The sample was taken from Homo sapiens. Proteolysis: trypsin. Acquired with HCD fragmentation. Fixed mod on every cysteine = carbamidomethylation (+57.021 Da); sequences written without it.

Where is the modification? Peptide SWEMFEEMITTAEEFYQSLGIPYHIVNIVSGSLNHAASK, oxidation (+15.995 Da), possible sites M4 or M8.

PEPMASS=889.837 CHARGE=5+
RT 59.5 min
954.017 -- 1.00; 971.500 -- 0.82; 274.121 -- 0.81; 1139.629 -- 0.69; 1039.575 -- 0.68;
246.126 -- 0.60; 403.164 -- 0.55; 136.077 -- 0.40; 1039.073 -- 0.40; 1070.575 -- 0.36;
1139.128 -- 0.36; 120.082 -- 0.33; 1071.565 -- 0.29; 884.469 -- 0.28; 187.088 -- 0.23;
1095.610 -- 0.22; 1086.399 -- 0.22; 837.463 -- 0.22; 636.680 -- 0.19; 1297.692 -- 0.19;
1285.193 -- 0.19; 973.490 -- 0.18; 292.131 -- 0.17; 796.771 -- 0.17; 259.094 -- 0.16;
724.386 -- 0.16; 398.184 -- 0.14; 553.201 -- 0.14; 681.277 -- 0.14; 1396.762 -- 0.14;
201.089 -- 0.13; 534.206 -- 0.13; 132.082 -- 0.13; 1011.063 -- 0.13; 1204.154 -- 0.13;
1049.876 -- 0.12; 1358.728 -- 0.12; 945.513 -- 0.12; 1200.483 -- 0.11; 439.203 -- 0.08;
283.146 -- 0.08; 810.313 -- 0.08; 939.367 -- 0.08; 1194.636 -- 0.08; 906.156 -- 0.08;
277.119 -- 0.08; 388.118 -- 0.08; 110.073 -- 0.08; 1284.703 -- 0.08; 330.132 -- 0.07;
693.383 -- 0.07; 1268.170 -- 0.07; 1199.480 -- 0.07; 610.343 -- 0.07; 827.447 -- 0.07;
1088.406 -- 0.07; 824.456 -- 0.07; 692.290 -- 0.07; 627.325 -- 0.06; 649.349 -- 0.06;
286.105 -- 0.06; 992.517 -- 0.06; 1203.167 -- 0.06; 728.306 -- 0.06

b4 at 534.206, b5 at 681.277 and b6 at 810.313 can be explained by M8 but not by M4. The site of modification is M8; the peptide is SWEMFEEM[+15.9949]ITTAEEFYQSLGIPYHIVNIVSGSLNHAASK.

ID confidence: 0.99
Marked peaks:
627.325,y6
827.447,y8
884.469,y9
971.500,y10
1070.575,y11
1297.692,y13
649.349,y13++
1396.762,y14
954.017,y18++
1039.073,y20++
1095.610,y21++
1139.128,y22++
1203.167,y23++
1284.703,y24++
274.121,b2
403.164,b3
534.206,b4
681.277,b5
810.313,b6
939.367,b7
1086.399,b8
1199.480,b9
945.513,y18-NH3++
1194.636,y23-NH3++
246.126,a2
201.089,AE internal
259.094,EE internal
277.119,FE internal
292.131,YQ internal
330.132,AEE internal
398.184,PYH internal
439.203,FYQ internal
553.201,FEEM[+15.9949] internal
610.343,PYHIV internal
724.386,PYHIVN internal
110.073,imm H
120.082,imm F
136.077,imm Y
1039.575,y20++ iso1
1139.629,y22++ iso1